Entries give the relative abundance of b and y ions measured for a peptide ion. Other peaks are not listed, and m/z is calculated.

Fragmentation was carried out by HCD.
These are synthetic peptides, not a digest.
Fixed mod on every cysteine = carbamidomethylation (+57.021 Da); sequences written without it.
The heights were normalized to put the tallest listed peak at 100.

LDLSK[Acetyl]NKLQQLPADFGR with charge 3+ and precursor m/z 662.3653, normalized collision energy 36
175.12 ... 6 (y_1)
229.12 ... 16 (b_2)
232.14 ... 2 (y_2)
331.67 ... 9 (y_6^2+)
342.20 ... 1 (b_3)
379.21 ... 43 (y_3)
494.24 ... 8 (y_4)
565.27 ... 10 (y_5)
662.33 ... 100 (y_6)
713.38 ... 1 (b_6)
775.41 ... 14 (y_7)
822.45 ... 3 (y_14^2+)
841.48 ... 5 (b_7)
903.47 ... 9 (y_8)
936.50 ... 6 (y_16^2+)
954.56 ... 6 (b_8)
1031.53 ... 11 (y_9)
1082.62 ... 3 (b_9)
1144.61 ... 9 (y_10)
1272.71 ... 2 (y_11)
1386.75 ... 1 (y_12)

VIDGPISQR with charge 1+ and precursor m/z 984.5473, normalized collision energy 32
175.12 ... 73 (y_1)
213.16 ... 5 (b_2)
390.21 ... 14 (y_3)
482.26 ... 100 (b_5)
503.29 ... 14 (y_4)
595.34 ... 39 (b_6)
810.44 ... 3 (b_8)

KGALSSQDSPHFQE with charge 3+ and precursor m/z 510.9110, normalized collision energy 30
148.06 ... 100 (y_1)
186.12 ... 2 (b_2)
229.14 ... 2 (b_5^2+)
257.16 ... 9 (b_3)
336.69 ... 3 (b_7^2+)
370.24 ... 58 (b_4)
372.67 ... 2 (y_6^2+)
394.20 ... 10 (b_8^2+)
423.19 ... 7 (y_3)
430.18 ... 1 (y_7^2+)
437.72 ... 7 (b_9^2+)
457.28 ... 49 (b_5)
494.21 ... 1 (y_8^2+)
544.31 ... 40 (b_6)
554.77 ... 34 (b_11^2+)
560.25 ... 20 (y_4)
628.31 ... 23 (b_12^2+)
657.30 ... 46 (y_5)
672.37 ... 17 (b_7)
692.34 ... 37 (b_13^2+)
744.33 ... 22 (y_6)
787.39 ... 32 (b_8)
859.36 ... 34 (y_7)
874.43 ... 4 (b_9)
987.42 ... 2 (y_8)
1108.54 ... 1 (b_11)

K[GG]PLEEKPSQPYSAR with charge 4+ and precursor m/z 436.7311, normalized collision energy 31
175.12 ... 27 (y_1)
246.16 ... 10 (y_2)
297.16 ... 44 (y_5^2+)
333.19 ... 100 (y_3)
340.20 ... 25 (b_2)
453.28 ... 17 (b_3)
496.25 ... 54 (y_4)
501.26 ... 8 (y_13^3+)
512.28 ... 15 (b_8^2+)
517.27 ... 6 (y_9^2+)
576.31 ... 26 (b_9^2+)
581.80 ... 3 (y_10^2+)
582.32 ... 11 (b_4)
593.30 ... 83 (y_5)
646.32 ... 5 (y_11^2+)
702.86 ... 7 (y_12^2+)
711.37 ... 12 (b_5)
839.46 ... 6 (b_6)
905.45 ... 16 (y_8)

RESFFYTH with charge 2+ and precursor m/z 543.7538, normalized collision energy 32
156.08 ... 100 (y_1)
257.12 ... 25 (y_2)
373.18 ... 2 (b_3)
420.19 ... 3 (y_3)
466.22 ... 1 (b_7^2+)
520.25 ... 11 (b_4)
667.32 ... 32 (b_5)
830.38 ... 29 (b_6)
931.43 ... 30 (b_7)

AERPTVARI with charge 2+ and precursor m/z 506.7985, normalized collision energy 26
201.09 ... 13 (b_2)
328.71 ... 7 (y_6^2+)
357.19 ... 53 (b_3)
406.76 ... 73 (y_7^2+)
441.25 ... 53 (b_8^2+)
654.36 ... 7 (b_6)
656.41 ... 100 (y_6)
725.39 ... 13 (b_7)

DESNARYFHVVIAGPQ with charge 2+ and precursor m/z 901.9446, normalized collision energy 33
147.08 ... 34 (y_1)
244.13 ... 55 (y_2)
245.08 ... 8 (b_2)
301.15 ... 20 (y_3)
372.19 ... 7 (y_4)
485.27 ... 4 (y_5)
560.74 ... 100 (b_9^2+)
610.28 ... 60 (b_10^2+)
659.81 ... 41 (b_11^2+)
673.29 ... 3 (b_6)
716.35 ... 8 (b_12^2+)
751.87 ... 3 (b_13^2+)
983.42 ... 19 (b_8)
1120.48 ... 12 (b_9)
1219.55 ... 7 (b_10)
1318.62 ... 7 (b_11)